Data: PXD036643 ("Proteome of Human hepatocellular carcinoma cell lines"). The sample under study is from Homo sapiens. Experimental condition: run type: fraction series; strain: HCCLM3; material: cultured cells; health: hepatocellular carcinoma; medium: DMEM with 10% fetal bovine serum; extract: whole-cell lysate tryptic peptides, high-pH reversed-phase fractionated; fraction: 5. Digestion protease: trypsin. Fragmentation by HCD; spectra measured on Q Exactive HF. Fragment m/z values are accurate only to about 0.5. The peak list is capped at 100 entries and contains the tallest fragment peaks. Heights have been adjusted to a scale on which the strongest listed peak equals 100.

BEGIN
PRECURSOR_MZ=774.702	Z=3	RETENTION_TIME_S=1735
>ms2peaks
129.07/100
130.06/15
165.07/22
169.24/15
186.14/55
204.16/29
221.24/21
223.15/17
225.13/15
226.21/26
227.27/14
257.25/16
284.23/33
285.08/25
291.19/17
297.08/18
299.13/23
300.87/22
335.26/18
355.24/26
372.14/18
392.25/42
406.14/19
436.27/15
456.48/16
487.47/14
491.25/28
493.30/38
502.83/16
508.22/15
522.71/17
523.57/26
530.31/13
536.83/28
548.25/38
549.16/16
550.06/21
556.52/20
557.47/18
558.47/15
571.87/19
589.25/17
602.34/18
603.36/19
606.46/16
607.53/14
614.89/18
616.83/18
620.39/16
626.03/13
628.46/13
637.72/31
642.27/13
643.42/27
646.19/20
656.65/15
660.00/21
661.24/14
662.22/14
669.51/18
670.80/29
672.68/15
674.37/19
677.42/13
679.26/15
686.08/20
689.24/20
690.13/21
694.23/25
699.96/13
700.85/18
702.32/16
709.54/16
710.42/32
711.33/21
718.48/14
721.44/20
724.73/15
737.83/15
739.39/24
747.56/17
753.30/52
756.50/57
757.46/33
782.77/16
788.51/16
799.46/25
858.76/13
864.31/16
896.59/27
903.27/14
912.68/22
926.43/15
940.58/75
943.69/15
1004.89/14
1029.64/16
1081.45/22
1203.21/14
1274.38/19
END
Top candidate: GAEGKPPGHSSHVLC(+57.02)MAISSDGK
Certainty: 99%
PTMs: carbamidomethylation on C15
Theoretical neutral mass: 2321.0892 Da
Backbone bonds with an ion: 9 of 22
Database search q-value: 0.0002
Source protein: U3 small nucleolar RNA-interacting protein 2 (RRP9, O43818)
Location: 190-212
Organism: Homo sapiens
Precursor neutral mass: 2321.084 Da
Order taken from the database: G1-A2, E3-K5, P6-H12, L14-M16, S20-D21, G22-K23
Explained peaks: {"129.07": "b2", "186.14": "y2-H2O", "204.16": "y2", "406.14": "y4", "493.30": "y5", "571.87": "b12(2+)", "606.46": "y6", "677.42": "y7", "940.58": "y18(2+)", "1081.45": "y10"}